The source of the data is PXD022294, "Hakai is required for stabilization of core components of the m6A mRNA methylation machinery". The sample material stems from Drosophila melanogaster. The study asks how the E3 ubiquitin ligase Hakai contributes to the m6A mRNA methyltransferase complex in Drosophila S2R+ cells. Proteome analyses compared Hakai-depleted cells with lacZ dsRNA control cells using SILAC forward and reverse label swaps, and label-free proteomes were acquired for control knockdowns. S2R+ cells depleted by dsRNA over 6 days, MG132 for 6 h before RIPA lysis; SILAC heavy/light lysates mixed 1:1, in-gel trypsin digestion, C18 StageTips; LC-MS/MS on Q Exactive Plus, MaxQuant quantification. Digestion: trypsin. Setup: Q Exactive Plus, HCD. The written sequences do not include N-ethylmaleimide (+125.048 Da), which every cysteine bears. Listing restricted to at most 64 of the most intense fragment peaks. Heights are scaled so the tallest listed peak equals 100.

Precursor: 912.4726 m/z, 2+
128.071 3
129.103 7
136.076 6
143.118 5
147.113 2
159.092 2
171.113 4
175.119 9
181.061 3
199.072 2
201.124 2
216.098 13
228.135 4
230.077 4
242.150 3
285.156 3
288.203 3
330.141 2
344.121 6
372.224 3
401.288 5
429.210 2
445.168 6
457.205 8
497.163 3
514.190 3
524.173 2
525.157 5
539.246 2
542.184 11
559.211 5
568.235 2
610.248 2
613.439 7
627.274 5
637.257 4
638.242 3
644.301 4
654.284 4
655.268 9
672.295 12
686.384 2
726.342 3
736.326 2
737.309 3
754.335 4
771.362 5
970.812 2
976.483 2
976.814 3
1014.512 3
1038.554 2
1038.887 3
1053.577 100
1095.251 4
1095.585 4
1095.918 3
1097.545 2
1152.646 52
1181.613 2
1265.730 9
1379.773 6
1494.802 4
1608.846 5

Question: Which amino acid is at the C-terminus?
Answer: The residue is arginine (R).

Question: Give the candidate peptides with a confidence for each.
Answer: SQNDNIVPCDLVILR [very high]

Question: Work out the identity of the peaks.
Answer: 1053.577 is y8, 1152.646 is y9, 216.098 is b2, 672.295 is b6, 542.184 is b5-NH3, 175.119 is y1, 655.268 is b6-NH3, 1265.730 is y10, 457.205 is NDNI internal, 613.439 is y5, 1379.773 is y11, 445.168 is b4, 344.121 is NDN internal, 1608.846 is y13, 771.362 is b7, 559.211 is b5, 401.288 is y3, 228.135 is NI internal, 654.284 is b6-H2O, 754.335 is b7-NH3, 230.077 is ND internal, 1494.802 is y12, 644.301 is a6, 288.203 is y2, 199.072 is b2-NH3, 330.141 is b3

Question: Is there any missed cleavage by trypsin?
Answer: None.